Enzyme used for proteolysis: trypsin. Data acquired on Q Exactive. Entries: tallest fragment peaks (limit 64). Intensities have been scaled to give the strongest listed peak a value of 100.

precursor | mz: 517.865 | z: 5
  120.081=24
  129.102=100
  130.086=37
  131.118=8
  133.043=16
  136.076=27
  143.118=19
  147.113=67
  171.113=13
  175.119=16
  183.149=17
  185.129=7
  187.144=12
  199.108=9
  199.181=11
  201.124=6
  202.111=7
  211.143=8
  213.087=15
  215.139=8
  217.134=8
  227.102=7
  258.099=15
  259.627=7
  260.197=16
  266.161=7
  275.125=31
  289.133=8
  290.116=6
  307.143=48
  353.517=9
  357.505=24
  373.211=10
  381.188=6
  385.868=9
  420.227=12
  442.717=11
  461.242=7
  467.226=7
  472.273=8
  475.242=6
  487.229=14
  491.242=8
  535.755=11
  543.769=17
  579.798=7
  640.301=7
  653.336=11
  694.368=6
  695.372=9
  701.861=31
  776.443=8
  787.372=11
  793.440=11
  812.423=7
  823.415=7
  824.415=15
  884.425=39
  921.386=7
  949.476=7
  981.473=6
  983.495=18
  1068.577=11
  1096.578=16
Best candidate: HHKDDKPDLPPFARPEADVLC(cam)K (0.99)
Modifications: carbamidomethylation on C21 | Formula: C114H177N33O34S | Calculated mass: 2584.2856 Da | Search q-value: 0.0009 | Measured neutral mass: 2584.289 Da | Specificity: one end was not made by the enzyme | Residues whose order the peaks leave open: D5-K6, P7-D8, A13-V19
Identified fragments:
| m/z | ion |
|---|---|
| 120.081 | immonium F |
| 129.102 | y1-H2O |
| 130.086 | y1-NH3 |
| 133.043 | immonium C(cam) |
| 147.113 | y1 |
| 202.111 | b3++ |
| 259.627 | b4++ |
| 275.125 | b2 |
| 289.133 | y2-H2O |
| 290.116 | y2-NH3 |
| 307.143 | y2 |
| 381.188 | b6++ |
| 420.227 | y3 |
| 487.229 | b8++ |
| 543.769 | b9++ |
| 579.798 | y10++ |
| 653.336 | y11++ |
| 701.861 | y12++ |